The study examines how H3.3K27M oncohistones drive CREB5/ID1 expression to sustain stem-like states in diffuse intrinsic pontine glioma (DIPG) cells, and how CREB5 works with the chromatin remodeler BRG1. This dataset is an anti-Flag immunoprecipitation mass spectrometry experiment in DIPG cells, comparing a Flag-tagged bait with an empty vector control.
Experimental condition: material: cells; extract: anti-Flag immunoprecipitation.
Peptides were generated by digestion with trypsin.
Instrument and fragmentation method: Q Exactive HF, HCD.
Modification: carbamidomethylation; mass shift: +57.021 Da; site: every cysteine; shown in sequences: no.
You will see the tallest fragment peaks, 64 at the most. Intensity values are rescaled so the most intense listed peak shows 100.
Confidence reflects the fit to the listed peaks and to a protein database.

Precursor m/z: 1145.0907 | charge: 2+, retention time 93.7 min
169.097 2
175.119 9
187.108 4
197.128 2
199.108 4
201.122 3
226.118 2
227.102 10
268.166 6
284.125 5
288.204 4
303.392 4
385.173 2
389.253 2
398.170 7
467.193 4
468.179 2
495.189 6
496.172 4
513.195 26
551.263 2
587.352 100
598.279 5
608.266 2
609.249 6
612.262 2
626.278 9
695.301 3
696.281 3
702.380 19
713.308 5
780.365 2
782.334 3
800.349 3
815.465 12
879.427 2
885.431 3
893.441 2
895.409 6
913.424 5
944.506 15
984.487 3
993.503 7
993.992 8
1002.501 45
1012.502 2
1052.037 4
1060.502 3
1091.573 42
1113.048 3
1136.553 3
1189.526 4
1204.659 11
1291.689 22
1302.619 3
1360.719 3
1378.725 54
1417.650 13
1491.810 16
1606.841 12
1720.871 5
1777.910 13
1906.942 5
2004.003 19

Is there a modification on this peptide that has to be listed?
No reportable modification.

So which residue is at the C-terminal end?
R (arginine).

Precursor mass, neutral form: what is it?
2288.167 Da, where the mass equals 2 times (m/z − 1.00728).

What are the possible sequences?
VSVPEGNDISSIFELDPTTLR (prob. 99%)

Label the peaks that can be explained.
587.352: y5, 1378.725: y12, 1002.501: y18^2, 1091.573: y9, 513.195: int(PEGND), 1291.689: y11, 702.380: y6, 2004.003: y18, 1491.810: y13, 944.506: y8, 1777.910: y16, 815.465: y7, 1606.841: y14, 1204.659: y10, 227.102: int(PE), 626.278: int(PEGNDI), 175.119: y1, 993.992: y18-17^2, 398.170: int(PEGN), 993.503: y18-18^2, 268.166: b3-18, 1720.871: y15, 1906.942: y17, 284.125: int(PEG), 1052.037: y19^2, 199.108: int(PT), 187.108: b2, 288.204: y2, 1360.719: y12-18, 201.122: int(IS), 169.097: b2-18, 893.441: b9-18, 389.253: y3, 197.128: int(VP)

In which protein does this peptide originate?
Inositol 1,4,5-trisphosphate-gated calcium channel ITPR1 (ITPR1, Q14643), residues 356 to 376.

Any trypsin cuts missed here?
None were missed.